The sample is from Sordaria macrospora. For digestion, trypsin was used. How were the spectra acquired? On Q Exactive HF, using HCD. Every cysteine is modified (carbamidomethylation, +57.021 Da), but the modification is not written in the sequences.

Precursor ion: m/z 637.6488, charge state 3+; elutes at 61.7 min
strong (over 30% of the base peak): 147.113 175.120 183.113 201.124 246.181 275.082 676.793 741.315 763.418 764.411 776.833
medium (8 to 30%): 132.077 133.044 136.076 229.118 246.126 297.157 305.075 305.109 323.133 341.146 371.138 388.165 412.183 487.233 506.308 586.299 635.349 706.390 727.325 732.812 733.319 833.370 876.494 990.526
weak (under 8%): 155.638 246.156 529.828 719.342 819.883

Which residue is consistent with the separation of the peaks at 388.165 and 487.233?
The gap amounts to 99.068; the matching residue is valine (V) at residue mass 99.068.

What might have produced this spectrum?
NCIVVM(ox)TSNLGAEFLAR
ID confidence: 90%

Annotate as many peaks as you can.
133.044: imm(C(cam))
175.120: y1
246.156: y2
275.082: b2
371.138: b3-NH3
388.165: b3
487.233: b4
506.308: y4
586.299: b5
635.349: y5
706.390: y6
763.418: y7
876.494: y8
990.526: y9

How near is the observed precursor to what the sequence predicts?
The calculated m/z is 637.6536, so the error is -7.5 ppm.

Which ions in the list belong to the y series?
y1, y2, y4, y5, y6, y7, y8 and y9.